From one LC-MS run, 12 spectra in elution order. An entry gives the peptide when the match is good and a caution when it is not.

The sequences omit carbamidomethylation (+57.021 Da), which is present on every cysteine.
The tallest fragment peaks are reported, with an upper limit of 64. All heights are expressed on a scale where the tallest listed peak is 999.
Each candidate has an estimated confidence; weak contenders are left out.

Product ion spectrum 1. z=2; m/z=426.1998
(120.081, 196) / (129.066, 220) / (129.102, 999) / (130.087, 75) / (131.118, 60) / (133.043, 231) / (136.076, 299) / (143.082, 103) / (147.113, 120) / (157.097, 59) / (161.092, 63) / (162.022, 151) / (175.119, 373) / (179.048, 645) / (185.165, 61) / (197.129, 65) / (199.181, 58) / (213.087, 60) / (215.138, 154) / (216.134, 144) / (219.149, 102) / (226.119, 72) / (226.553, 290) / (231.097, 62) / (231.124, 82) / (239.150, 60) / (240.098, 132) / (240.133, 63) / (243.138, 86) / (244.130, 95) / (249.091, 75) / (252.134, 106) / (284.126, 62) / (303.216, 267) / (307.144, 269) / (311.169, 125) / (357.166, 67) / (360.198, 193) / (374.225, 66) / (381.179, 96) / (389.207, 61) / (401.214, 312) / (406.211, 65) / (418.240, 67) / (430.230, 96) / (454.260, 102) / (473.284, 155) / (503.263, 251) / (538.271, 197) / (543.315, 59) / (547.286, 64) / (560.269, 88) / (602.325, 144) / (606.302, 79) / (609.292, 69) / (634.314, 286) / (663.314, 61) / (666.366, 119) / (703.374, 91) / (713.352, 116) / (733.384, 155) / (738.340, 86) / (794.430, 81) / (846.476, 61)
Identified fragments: 179.048 [y1]; 133.043 [C(cam) immonium]; 560.269 [b5]; 161.092 [a2]; 663.314 [y5]
Matches:
#1 STKNELC, probability 0.45

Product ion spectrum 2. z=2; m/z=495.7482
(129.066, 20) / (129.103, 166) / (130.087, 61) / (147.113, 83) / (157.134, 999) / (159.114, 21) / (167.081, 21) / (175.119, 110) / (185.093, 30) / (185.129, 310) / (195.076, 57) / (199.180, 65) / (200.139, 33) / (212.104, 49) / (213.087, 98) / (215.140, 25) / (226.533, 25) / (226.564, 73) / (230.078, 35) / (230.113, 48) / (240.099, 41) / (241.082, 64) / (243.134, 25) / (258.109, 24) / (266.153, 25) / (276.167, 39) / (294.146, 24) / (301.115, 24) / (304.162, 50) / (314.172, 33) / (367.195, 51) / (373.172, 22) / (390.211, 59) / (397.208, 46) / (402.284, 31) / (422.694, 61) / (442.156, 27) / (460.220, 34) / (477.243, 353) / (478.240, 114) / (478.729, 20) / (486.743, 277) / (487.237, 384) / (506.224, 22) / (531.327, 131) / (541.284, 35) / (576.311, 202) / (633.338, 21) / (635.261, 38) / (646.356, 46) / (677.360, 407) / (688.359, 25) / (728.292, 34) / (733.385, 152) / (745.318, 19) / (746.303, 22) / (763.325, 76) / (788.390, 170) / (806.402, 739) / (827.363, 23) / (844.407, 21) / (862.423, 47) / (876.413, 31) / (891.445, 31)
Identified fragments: 487.237 [prec-NH3^2]; 486.743 [prec-H2O^2]; 129.103 [y1-H2O]; 733.385 [y6]; 531.327 [y4]; 147.113 [y1]; 241.082 [b2-NH3]; 422.694 [b7^2]; 130.087 [y1-NH3]; 367.195 [y6^2]; 230.113 [a2]; 862.423 [y7]; 646.356 [y5]; 240.099 [b2-H2O]; 728.292 [b6-NH3]; 402.284 [y3]; 442.156 [b4-H2O]; 258.109 [b2]; 827.363 [b7-NH3]; 745.318 [b6]
Matches:
#1 QESDERVK, probability 0.99
PTMs: none; Error: +4.1 ppm; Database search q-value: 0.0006; Stretches of unproven order: none

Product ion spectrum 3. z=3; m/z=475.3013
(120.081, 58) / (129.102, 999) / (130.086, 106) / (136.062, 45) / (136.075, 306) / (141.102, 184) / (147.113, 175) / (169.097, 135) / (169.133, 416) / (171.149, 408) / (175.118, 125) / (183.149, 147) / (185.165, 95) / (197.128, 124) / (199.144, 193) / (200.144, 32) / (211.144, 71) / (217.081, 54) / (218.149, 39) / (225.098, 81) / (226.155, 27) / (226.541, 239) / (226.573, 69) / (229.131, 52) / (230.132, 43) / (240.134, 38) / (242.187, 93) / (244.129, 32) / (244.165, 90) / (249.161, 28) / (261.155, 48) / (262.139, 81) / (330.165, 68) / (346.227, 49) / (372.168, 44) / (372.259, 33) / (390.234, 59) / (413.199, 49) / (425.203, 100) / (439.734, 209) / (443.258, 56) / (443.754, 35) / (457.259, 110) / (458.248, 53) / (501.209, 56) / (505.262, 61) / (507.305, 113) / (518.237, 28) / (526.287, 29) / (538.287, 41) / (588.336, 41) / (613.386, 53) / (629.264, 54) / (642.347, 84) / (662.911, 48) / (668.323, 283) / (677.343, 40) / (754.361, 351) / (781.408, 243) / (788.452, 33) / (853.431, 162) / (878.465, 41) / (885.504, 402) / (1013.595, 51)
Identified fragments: 129.102 [y1-H2O]; 171.149 [a2]; 885.504 [y8]; 199.144 [b2]; 147.113 [y1]; 507.305 [y9^2]; 130.086 [y1-NH3]; 244.165 [y2]; 642.347 [internal PSISEK]; 330.165 [internal ISE]; 443.258 [y8^2]; 613.386 [y11^2]; 1013.595 [y9]; 662.911 [y12^2]; 588.336 [y5]; 372.259 [y3]; 788.452 [y7]; 226.155 [y2-H2O]
Matches:
#1 VVVIKPSISEKPK, probability 0.99
PTMs: none; Error: +0.8 ppm; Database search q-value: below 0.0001; Stretches of unproven order: V3-I4, S7-I8, S9-E10

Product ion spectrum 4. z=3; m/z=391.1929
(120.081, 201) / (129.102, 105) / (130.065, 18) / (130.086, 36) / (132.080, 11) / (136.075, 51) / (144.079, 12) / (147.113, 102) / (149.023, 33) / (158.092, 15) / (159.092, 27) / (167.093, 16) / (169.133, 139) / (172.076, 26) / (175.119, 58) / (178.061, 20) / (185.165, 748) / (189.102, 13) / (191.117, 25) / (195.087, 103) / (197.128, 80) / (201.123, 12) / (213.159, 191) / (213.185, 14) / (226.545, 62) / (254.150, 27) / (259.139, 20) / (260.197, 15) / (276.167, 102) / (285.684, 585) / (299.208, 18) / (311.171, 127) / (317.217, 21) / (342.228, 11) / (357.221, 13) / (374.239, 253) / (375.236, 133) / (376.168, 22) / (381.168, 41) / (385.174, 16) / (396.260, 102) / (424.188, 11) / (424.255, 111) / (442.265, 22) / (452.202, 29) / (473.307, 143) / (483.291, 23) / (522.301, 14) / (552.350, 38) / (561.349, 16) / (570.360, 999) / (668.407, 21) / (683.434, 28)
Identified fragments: 120.081 [F immonium]; 375.236 [y3]; 195.087 [b2]; 276.167 [y2]; 175.119 [y1]; 381.168 [b3]; 452.202 [b4]; 159.092 [W immonium]; 259.139 [y2-NH3]; 167.093 [a2]; 158.092 [y1-NH3]; 522.301 [y4]; 357.221 [y3-H2O]
Matches:
#1 GHWAES[Dehydrated]FVTR, probability 0.40
#2 GHWAE[Dehydrated]SFVTR, probability 0.35
Same sequence; the site is what is uncertain.

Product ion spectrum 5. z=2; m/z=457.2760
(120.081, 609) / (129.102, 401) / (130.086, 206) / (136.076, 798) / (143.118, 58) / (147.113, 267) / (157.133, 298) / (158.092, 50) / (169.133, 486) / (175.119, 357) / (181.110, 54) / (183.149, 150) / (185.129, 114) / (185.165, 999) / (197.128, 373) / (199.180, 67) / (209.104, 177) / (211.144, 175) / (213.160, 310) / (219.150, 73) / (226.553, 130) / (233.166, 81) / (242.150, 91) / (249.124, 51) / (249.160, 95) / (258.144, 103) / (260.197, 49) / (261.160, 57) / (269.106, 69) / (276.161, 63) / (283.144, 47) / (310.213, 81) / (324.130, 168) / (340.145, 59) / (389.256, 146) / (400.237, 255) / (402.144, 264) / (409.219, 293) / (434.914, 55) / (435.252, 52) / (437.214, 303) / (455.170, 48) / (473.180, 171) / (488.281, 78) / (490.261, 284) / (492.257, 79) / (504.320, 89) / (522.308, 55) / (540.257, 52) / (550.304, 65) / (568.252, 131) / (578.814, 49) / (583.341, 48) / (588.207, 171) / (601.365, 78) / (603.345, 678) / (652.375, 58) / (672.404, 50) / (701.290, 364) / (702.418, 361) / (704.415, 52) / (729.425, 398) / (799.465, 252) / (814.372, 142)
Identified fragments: 729.425 [y7]; 175.119 [y1]; 157.133 [a2]; 185.129 [b2]; 242.150 [b3]; 488.281 [y4]; 601.365 [y5]; 158.092 [y1-NH3]; 672.404 [y6]
Matches:
#1 ALGAIEAIR, probability 0.80

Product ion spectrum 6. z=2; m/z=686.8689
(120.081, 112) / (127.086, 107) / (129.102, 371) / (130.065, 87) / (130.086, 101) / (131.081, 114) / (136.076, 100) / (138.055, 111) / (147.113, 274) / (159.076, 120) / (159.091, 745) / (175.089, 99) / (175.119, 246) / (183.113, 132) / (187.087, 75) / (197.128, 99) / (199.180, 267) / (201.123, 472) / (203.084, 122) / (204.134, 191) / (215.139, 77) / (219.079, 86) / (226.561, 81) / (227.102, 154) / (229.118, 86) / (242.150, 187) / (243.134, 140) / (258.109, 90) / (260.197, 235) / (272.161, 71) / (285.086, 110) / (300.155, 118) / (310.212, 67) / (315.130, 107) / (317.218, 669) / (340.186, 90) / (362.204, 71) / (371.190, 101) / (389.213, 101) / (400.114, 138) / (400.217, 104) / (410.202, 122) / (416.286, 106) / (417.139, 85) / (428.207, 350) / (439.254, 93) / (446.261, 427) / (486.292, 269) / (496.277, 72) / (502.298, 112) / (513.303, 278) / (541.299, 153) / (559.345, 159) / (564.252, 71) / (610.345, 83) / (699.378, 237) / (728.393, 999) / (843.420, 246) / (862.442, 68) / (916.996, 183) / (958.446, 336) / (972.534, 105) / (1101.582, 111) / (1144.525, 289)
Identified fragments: 129.102 [y1-H2O]; 147.113 [y1]; 204.134 [y2]; 159.076 [b2]; 131.081 [a2]; 1101.582 [y10]; 416.286 [y4]; 972.534 [y9]; 130.086 [y1-NH3]; 272.161 [b3]
Matches:
#1 SALEDDNLVLVGK, probability 0.85
PTMs: none; Error: -1.0 ppm; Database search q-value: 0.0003; Stretches of unproven order: S1-A2, D5-V9, L10-V11

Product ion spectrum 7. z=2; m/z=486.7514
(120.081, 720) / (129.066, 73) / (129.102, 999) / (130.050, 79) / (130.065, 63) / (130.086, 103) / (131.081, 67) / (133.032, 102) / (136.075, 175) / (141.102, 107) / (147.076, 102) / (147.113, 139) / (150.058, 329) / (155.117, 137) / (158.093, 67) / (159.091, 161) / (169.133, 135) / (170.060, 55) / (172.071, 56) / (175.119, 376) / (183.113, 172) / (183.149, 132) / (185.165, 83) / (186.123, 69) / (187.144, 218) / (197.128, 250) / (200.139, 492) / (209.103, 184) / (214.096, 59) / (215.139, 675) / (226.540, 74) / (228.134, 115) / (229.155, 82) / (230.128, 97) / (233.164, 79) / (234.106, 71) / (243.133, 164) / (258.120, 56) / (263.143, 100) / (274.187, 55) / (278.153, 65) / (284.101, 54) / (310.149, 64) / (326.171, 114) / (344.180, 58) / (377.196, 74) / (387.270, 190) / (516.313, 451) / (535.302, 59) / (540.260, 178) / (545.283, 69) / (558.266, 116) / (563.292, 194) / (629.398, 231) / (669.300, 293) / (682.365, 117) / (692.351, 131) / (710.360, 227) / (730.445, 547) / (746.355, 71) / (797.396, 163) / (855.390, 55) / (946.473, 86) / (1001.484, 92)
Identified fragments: 120.081 [F immonium]; 150.058 [y1]; 710.360 [b7]; 563.292 [b6]; 209.103 [b2]; 692.351 [b7-H2O]; 682.365 [a7]; 263.143 [y2]; 545.283 [b6-H2O]; 310.149 [b3]; 535.302 [a6]
Matches:
#1 AHTGPVFLM, probability 0.80

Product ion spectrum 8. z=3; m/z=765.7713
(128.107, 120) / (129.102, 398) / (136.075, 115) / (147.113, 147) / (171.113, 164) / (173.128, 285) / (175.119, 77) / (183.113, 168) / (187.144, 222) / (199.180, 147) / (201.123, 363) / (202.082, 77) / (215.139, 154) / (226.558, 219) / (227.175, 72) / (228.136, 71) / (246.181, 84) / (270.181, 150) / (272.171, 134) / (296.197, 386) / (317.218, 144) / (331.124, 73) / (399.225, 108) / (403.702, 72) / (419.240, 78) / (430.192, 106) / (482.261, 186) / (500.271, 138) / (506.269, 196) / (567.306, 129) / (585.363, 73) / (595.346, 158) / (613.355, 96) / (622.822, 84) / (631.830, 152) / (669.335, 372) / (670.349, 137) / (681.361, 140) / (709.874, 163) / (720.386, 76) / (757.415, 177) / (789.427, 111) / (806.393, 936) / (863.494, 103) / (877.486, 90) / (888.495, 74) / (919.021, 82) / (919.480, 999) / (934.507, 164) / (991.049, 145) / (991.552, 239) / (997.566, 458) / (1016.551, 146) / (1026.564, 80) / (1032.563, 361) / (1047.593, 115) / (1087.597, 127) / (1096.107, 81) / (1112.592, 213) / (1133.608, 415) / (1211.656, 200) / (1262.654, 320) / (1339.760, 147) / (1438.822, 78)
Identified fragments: 997.566 [y9]; 129.102 [y1-H2O]; 296.197 [b3-H2O]; 201.123 [b2]; 173.128 [a2]; 991.552 [y18^2 13C]; 1112.592 [y10]; 1211.656 [y11]; 757.415 [b7]; 183.113 [b2-H2O]; 934.507 [y17^2]; 1339.760 [y12]; 147.113 [y1]; 1016.551 [b19-NH3^2]; 991.049 [y18^2]; 317.218 [y3]; 1047.593 [y19^2]; 430.192 [internal NSEV]; 877.486 [y16^2]; 246.181 [y2]; 1438.822 [y13]; 331.124 [internal NSE]
Matches:
#1 VTILNSEVVKVDPENNLIAVK selected as M+1, probability 0.99
PTMs: none; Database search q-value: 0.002; Stretches of unproven order: V1-T2, S6-E7, P13-I18

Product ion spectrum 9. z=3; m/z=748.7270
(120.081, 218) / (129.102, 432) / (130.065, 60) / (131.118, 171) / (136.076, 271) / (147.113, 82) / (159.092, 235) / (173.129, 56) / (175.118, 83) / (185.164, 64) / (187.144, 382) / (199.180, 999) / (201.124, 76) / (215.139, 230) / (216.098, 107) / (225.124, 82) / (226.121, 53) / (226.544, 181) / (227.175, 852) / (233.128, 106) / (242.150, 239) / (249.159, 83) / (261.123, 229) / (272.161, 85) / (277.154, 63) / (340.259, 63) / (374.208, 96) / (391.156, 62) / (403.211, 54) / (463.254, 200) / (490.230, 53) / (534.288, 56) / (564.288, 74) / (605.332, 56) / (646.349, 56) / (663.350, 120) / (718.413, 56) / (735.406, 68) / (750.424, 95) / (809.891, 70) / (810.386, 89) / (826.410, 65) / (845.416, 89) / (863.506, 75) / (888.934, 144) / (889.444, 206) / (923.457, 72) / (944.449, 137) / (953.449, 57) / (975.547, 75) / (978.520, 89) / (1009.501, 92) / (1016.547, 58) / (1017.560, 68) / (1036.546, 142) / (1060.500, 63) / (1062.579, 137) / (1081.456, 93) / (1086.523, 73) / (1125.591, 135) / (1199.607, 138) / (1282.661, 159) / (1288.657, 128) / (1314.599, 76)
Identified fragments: 199.180 [a2]; 227.175 [b2]; 136.076 [Y immonium]; 242.150 [internal LQ]; 159.092 [W immonium]; 261.123 [internal PY]; 120.081 [F immonium]; 889.444 [y16^2 13C]; 463.254 [y4]; 888.934 [y16^2]; 944.449 [y17-NH3^2]; 1125.591 [y10]; 1288.657 [y11]; 216.098 [internal QS]; 233.128 [internal PY-CO]; 374.208 [internal PYI]; 1009.501 [y18^2]; 845.416 [y15^2]; 978.520 [y9]; 810.386 [y14^2 13C]; 249.159 [internal YI-CO]; 863.506 [y8]; 809.891 [y14^2]; 735.406 [y7]; 277.154 [internal YI]; 340.259 [b3]
Matches:
#1 ILLQSAGSWYFDKSGKPYIA, probability 0.99
PTMs: none; Error: -1.6 ppm; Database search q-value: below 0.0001; Stretches of unproven order: G7-W9, S14-K16, P17-A20

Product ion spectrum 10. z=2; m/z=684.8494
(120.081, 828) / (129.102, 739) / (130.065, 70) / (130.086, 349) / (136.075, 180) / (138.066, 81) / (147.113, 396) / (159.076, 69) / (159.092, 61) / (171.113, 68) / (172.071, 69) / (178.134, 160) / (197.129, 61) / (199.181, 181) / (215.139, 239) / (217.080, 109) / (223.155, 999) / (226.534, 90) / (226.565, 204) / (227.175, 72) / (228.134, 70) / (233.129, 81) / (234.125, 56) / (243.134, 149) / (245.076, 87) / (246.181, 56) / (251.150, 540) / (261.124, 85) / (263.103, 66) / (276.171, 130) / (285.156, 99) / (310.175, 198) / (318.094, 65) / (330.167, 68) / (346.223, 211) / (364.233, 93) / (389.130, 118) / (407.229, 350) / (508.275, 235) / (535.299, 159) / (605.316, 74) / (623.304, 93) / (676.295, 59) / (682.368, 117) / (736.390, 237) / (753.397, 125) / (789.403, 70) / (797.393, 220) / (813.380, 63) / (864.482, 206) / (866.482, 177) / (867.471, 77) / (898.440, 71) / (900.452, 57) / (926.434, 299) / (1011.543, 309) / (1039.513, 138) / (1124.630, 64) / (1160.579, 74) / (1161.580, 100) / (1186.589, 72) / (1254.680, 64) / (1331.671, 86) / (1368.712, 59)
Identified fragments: 129.102 [y1-H2O]; 147.113 [y1]; 130.086 [y1-NH3]; 310.175 [y2]; 136.075 [Y immonium]; 866.482 [y7]; 753.397 [y6]; 389.130 [b4]; 682.368 [y5]; 605.316 [y10^2]; 159.076 [b2]
Matches:
#1 ASDDIIAQMLYK selected as M+1, probability 0.99
PTMs: none; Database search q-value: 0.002; Stretches of unproven order: A1-S2, Q8-L10

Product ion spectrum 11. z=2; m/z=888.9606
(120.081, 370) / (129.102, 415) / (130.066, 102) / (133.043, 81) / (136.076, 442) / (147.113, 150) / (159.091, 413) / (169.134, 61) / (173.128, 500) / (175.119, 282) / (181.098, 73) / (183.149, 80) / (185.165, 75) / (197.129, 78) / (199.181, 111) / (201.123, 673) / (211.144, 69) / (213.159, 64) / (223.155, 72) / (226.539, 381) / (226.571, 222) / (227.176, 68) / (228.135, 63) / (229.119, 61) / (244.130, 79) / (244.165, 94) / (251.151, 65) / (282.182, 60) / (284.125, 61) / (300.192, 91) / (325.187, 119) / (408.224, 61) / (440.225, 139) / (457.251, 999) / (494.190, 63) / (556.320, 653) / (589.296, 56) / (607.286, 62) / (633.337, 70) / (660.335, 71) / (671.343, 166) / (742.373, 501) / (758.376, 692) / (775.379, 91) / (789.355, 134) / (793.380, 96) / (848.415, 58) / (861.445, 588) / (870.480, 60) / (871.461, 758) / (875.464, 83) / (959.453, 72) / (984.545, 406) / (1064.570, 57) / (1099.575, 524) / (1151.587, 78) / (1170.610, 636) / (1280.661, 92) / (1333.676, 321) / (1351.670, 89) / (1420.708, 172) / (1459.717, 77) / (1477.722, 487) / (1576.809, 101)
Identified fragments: 457.251 [y4]; 871.461 [y8]; 758.376 [y7]; 201.123 [b2]; 556.320 [y5]; 1170.610 [y11]; 1099.575 [y10]; 173.128 [a2]; 1477.722 [y14]; 136.076 [Y immonium]; 984.545 [y9]; 1333.676 [y12]; 175.119 [y1]; 1420.708 [y13]; 671.343 [y6]; 440.225 [y4-NH3]; 199.181 [internal LL-CO]; 1576.809 [y15]; 793.380 [b8]; 300.192 [b3]; 244.130 [internal VGS]; 197.129 [internal VP]; 1459.717 [y14-H2O]; 185.165 [internal LV-CO]; 660.335 [b7-H2O]; 227.176 [internal LL]; 213.159 [internal LV]; 169.134 [internal VP-CO]; 229.119 [internal DL]; 282.182 [b3-H2O]; 589.296 [b6-H2O]
Matches:
#1 SLVGSYADLLSDVPANR, probability 0.99
PTMs: none; Error: +0.7 ppm; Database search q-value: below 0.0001; Stretches of unproven order: S1-L2, P14-N16

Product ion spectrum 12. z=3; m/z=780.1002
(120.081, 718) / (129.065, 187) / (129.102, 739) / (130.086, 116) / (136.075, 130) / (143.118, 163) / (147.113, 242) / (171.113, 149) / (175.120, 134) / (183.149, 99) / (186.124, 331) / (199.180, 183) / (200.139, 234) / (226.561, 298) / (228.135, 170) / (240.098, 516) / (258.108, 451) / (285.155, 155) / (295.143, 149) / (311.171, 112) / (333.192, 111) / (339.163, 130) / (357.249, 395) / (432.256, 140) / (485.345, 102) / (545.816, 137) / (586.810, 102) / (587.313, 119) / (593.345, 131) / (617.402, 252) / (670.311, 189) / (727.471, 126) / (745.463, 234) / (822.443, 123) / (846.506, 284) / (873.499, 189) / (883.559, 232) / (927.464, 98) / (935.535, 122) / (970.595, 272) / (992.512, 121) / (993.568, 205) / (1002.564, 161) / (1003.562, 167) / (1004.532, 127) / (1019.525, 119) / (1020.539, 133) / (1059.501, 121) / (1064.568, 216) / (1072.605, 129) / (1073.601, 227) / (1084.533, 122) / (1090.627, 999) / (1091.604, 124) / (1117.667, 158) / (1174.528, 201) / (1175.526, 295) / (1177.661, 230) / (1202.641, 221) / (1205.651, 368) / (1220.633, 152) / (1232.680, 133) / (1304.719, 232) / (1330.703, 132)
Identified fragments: 129.102 [y1-H2O]; 120.081 [F immonium]; 357.249 [y3]; 186.124 [b2]; 970.595 [y9]; 147.113 [y1]; 883.559 [y8]; 1117.667 [y10]; 285.155 [internal LGN]; 1220.633 [b11]; 1232.680 [y11]; 593.345 [b5]; 727.471 [y6]; 992.512 [b9]; 130.086 [y1-NH3]; 333.192 [b3]; 485.345 [y4]
Matches:
#1 GKFFILGNDLDFSGVELKPIK selected as M+1, probability 0.99
PTMs: none; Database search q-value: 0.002; Stretches of unproven order: G1-K2, F4-I5, L6-D9, G14-V15, E16-L17, P19-I20

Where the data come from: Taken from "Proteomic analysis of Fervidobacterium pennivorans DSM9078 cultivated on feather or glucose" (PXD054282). Sample: Fervidobacterium pennivorans DSM 9078. Sample conditions: strain: DSM 9078; genome: CP003260. Protease: trypsin. What were the spectra measured on? Orbitrap Exploris 480.